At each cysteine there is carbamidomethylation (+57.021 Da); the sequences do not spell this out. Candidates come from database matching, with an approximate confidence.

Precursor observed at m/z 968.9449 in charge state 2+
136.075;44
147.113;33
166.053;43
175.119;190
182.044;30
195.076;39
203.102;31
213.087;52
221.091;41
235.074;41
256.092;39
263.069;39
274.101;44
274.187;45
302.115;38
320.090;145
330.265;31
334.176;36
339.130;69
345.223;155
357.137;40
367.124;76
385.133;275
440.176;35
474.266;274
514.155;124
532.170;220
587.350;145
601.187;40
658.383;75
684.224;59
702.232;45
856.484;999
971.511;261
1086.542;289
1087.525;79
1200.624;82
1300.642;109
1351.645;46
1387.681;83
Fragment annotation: y1 = 175.119; a2 = 203.102; b2-H2O = 213.087; internal M[+15.9949]S = 235.074; internal TGD-H2O = 256.092; internal DM[+15.9949] = 263.069; internal TGD = 274.101; y2 = 274.187; internal GDM[+15.9949] = 320.090; y3 = 345.223; b4-H2O = 385.133; y4 = 474.266; b5-H2O = 532.170; y5 = 587.350; y6 = 658.383; y8 = 856.484; y9 = 971.511; y10 = 1086.542; y13 = 1387.681
Call: ETGDM[+15.9949]STLDDPTAIEAVR, probability 99%
Mods: oxidation on M5; Matched intensity: 75%; Neutral mass: 1935.875 Da; Order not shown by the fragments: E1-M5, S6-L8, P11-T12

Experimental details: Peptides were generated by digestion with trypsin. The instrument in this experiment was Q Exactive. Charge deconvolution was applied to those fragments whose charge was readable.